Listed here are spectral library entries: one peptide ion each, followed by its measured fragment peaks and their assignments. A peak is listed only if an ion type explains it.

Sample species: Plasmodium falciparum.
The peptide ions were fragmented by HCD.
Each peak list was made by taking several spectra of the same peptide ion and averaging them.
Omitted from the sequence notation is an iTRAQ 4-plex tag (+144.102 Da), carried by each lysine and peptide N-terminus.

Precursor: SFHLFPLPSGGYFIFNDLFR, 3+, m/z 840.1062
```text
110.071, 123 <imm. H>
136.076, 452 <imm. Y>
145.108, 86 <tag ion>
157.097, 131 <int PS-CO>
175.119, 220 <y1>
183.150, 341 <int PL-CO>
185.092, 121 <int PS>
211.144, 137 <int PL>
224.103, 73 <int PSG-H2O>
229.119, 69 <int DL>
233.165, 123 <int LF-CO>
242.114, 87 <int PSG>
245.129, 64 <int FP>
258.638, 144 <b3^2>
261.160, 69 <int LF>
299.135, 210 <int PSGG>
315.181, 413 <b4^2>
379.210, 88 <b2>
388.715, 648 <b5^2>
435.272, 308 <y3>
437.241, 194 <b6^2>
462.199, 110 <int PSGGY>
488.275, 317 <a3>
493.784, 136 <b7^2>
516.269, 1000 <b3>
550.299, 89 <y4>
601.360, 212 <a4>
609.267, 114 <int PSGGYF>
629.354, 873 <b4>
642.847, 141 <b11^2>
664.343, 225 <y5>
724.379, 67 <b12^2>
748.429, 156 <a5>
766.881, 180 <y13^2>
776.423, 930 <b5>
811.410, 707 <y6>
873.478, 122 <b6>
924.495, 448 <y7>
958.564, 78 <a7>
986.561, 375 <b7>
1071.563, 411 <y8>
1234.627, 82 <y9>
1291.646, 91 <y10>
1348.670, 170 <y11>
1435.702, 156 <y12>
1532.754, 261 <y13>
```
Confidence in the match: 99%

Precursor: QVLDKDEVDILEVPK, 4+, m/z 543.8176
```text
145.107, 44 <tag ion>
194.638, 162 <y2^2>
215.139, 23 <int LE-CO>
243.134, 42 <int LE>
273.170, 41 <b1>
291.215, 225 <y1>
370.258, 30 <y2-H2O>
372.237, 29 <b2>
388.268, 897 <y2>
487.337, 68 <y3>
494.290, 78 <b6^2>
558.812, 90 <b7^2>
600.346, 38 <b4>
608.345, 58 <b8^2>
616.380, 30 <y4>
656.853, 24 <b9-H2O^2>
657.349, 33 <b9-NH3^2>
665.860, 1000 <b9^2>
722.403, 241 <b10^2>
722.903, 271 <b10^2 iso1>
778.945, 78 <b11^2>
779.442, 88 <b11^2 iso1>
843.467, 58 <b12^2>
843.964, 72 <b12^2 iso1>
```
Confidence in the match: 99%

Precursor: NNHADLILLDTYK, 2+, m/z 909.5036
```text
110.072, 187 <imm. H>
136.076, 144 <imm. Y>
145.108, 245 <tag ion>
199.181, 41 <int LI-CO>
227.176, 54 <int LI>
229.119, 53 <int DL>
231.157, 41 <a1>
252.110, 71 <int NH>
259.153, 232 <b1>
291.216, 1000 <y1>
300.156, 73 <int ADL>
324.133, 42 <int HAD>
342.203, 80 <int DLI>
345.201, 61 <a2>
373.197, 302 <b2>
405.207, 85 <b6^2>
413.241, 66 <int ADLI>
437.218, 49 <int HADL>
438.175, 45 <int NHAD>
454.280, 490 <y2>
461.748, 73 <b7^2>
482.261, 477 <a3>
493.230, 46 <b3-NH3>
510.256, 459 <b3>
518.290, 45 <b8^2>
537.317, 52 <y3-H2O>
553.296, 68 <a4>
555.328, 862 <y3>
581.294, 295 <b4>
652.347, 55 <y4-H2O>
670.356, 350 <y4>
679.294, 157 <b5-NH3>
696.321, 733 <b5>
781.411, 99 <a6>
783.440, 295 <y5>
792.377, 70 <b6-NH3>
809.406, 424 <b6>
894.498, 58 <a7>
896.524, 386 <y6>
900.502, 54 <precursor-H2O^2>
900.997, 89 <precursor-NH3^2>
905.460, 51 <b7-NH3>
922.490, 312 <b7>
1009.609, 166 <y7>
1035.576, 153 <b8>
1122.693, 154 <y8>
1237.720, 147 <y9>
1263.685, 63 <b10>
1308.759, 129 <y10>
```
Confidence in the match: 99%

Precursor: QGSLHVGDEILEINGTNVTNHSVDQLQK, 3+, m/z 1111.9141
```text
110.071, 190 <imm. H>
145.107, 125 <tag ion>
291.215, 544 <y1>
399.210, 172 <b3-H2O>
401.262, 229 <y2-H2O>
402.246, 447 <y2-NH3>
419.272, 113 <y2>
469.744, 256 <b8^2>
502.310, 112 <a4>
512.294, 469 <b4-H2O>
530.306, 234 <b4>
532.357, 235 <y3>
534.266, 927 <b9^2>
549.802, 91 <y8^2>
590.807, 581 <b10^2>
639.366, 347 <a5>
643.391, 385 <y4-NH3>
660.417, 440 <y4>
667.365, 1000 <b5>
711.872, 232 <b12^2>
738.438, 147 <a6>
766.432, 277 <b6>
775.442, 333 <y5>
874.512, 96 <y6>
938.483, 156 <b8>
961.542, 320 <y7>
```
Confidence in the match: 99%

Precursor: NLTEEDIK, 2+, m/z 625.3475
```text
145.109, 242 <tag ion>
231.157, 73 <a1>
259.152, 365 <b1>
291.215, 680 <y1>
344.242, 63 <a2>
372.237, 135 <b2>
404.299, 1000 <y2>
455.274, 102 <b3-H2O>
473.284, 59 <b3>
519.327, 128 <y3>
584.317, 31 <b4-H2O>
602.328, 93 <b4>
616.347, 48 <precursor-H2O^2>
616.840, 51 <precursor-NH3^2>
648.370, 108 <y4>
731.370, 60 <b5>
759.403, 35 <y5-H2O>
777.413, 103 <y5>
846.397, 247 <b6>
878.460, 168 <y6>
959.479, 22 <b7>
991.544, 93 <y7>
```
Confidence in the match: 99%

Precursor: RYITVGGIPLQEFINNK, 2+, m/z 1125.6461
```text
136.076, 264 <imm. Y>
145.109, 491 <tag ion>
228.135, 81 <int IN>
258.110, 95 <int QE>
291.216, 1000 <y1>
339.203, 170 <int PLQ>
388.231, 183 <y2-NH3>
405.259, 645 <y2>
447.248, 142 <b2-NH3>
468.247, 220 <int PLQE>
502.276, 303 <y3-NH3>
502.806, 98 <b8^2>
519.302, 922 <y3>
560.333, 175 <b3-NH3>
615.314, 111 <int PLQEF>
632.386, 392 <y4>
661.382, 133 <b4-NH3>
671.902, 92 <b11^2>
678.411, 80 <b4>
736.427, 138 <b12^2>
736.927, 176 <b12^2 iso1>
749.479, 139 <a5>
777.476, 101 <b5>
779.458, 311 <y5>
874.494, 136 <b7-NH3>
891.523, 228 <b7>
908.496, 148 <y6>
976.610, 698 <a8>
987.583, 145 <b8-NH3>
1004.603, 626 <b8>
1116.643, 92 <precursor-H2O^2>
1117.139, 384 <precursor-NH3^2>
1186.747, 133 <a10>
1214.741, 131 <b10>
1229.671, 181 <y9-NH3>
1246.693, 443 <y9>
1443.847, 96 <a12>
1471.838, 129 <b12>
1473.829, 95 <y12>
```
Confidence in the match: 99%